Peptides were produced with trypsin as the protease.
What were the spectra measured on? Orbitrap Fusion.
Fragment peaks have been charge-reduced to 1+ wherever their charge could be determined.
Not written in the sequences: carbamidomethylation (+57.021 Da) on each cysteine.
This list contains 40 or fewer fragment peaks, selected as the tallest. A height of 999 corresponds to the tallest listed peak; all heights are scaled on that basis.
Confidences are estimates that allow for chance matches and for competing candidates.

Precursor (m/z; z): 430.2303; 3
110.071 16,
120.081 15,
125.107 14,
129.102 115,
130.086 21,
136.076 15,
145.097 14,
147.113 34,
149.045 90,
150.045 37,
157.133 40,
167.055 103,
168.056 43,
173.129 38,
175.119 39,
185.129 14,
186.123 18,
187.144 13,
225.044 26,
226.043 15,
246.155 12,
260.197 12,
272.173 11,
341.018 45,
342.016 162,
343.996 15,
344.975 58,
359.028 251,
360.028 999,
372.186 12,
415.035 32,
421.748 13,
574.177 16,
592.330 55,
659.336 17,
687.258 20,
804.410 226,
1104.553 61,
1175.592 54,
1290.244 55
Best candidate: LAGKDPDFNRR (confidence 0.98)
Mass error: +0.5 ppm
Backbone bonds with an ion: 5 of 10
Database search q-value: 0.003
Measured neutral mass: 1287.669 Da
Stretches of unproven order: G3-D5, P6-D7, F8-R10
Matched peaks: imm(F) = 120.081; a2 = 157.133; y1 = 175.119; b2 = 185.129; y4 = 592.330; y6 = 804.410; y9 = 1104.553; y10 = 1175.592